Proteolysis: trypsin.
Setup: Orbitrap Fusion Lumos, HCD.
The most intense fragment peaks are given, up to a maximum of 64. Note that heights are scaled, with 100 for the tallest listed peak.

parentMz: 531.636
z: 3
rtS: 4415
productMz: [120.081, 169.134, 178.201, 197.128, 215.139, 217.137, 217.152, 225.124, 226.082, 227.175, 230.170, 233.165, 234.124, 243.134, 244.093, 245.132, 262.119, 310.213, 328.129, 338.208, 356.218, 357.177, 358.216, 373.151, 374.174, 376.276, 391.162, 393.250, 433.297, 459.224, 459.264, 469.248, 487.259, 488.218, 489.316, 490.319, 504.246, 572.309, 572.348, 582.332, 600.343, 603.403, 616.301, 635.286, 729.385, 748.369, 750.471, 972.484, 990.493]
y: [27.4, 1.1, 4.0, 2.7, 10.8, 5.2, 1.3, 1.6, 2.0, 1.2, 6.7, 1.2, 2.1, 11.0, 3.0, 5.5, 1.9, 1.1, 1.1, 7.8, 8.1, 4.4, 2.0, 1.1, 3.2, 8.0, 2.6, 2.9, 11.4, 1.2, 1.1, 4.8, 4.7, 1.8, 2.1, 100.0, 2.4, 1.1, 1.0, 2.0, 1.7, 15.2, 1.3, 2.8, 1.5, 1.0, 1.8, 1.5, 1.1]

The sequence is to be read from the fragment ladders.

The neutral mass is 1591.886 Da for the 3+ precursor at m/z 531.636.

y series, read from the C-terminus, starting from water plus a proton (19.018):
y1 376.276: +357.258 = K(+229.16)
y2 433.297: +57.021 = G
y3 490.319: +57.022 = G
y4 603.403: +113.084 = L/I
y5 750.471: +147.068 = F
From: last y ion; to: whole peptide (MH+); difference: 842.42 = a gap, left open

Start at 1.007 (a proton) and follow the b series from the N-terminus:
b2 243.134: +242.127 = a gap consistent with E + L/I
b3 356.218: +113.084 = L/I
b4 487.259: +131.041 = M
b5 600.343: +113.084 = L/I
b6 729.385: +129.042 = E
b8 990.493: +261.108 = a gap consistent with F + N

b 729.385 plus y 750.471 differs from the neutral mass plus two protons by 114.04 = N

Putting the steps together: <gap 242.127>LMLENFLGGK[TMT6plex]. This is not a full sequence. Each L may be isoleucine.

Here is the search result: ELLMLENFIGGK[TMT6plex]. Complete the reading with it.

Gap 242.127 -> EL (242.127)
Calculated mass 1591.885 Da; observed 1591.886 Da.

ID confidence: 99%
Fragment annotation: 120.081 -> F immonium, 215.139 -> a2, 217.137 -> int. LM-CO, 217.152 -> y2(2+), 225.124 -> b2-H2O, 226.082 -> int. EN-H2O, 227.175 -> int. LL, 230.170 -> whole tag, 234.124 -> int. NF-CO, 243.134 -> b2, 244.093 -> int. EN, 245.132 -> int. LM, 262.119 -> int. NF, 338.208 -> b3-H2O, 356.218 -> b3, 357.177 -> int. LEN, 358.216 -> int. LLM, 373.151 -> int. ENF-H2O, 374.174 -> int. MLE, 376.276 -> y1, 391.162 -> int. ENF, 433.297 -> y2, 459.264 -> a4, 469.248 -> b4-H2O, 487.259 -> b4, 488.218 -> int. MLEN, 490.319 -> y3, 504.246 -> int. LENF, 572.348 -> a5, 582.332 -> b5-H2O, 600.343 -> b5, 603.403 -> y4, 729.385 -> b6, 750.471 -> y5, 972.484 -> b8-H2O, 990.493 -> b8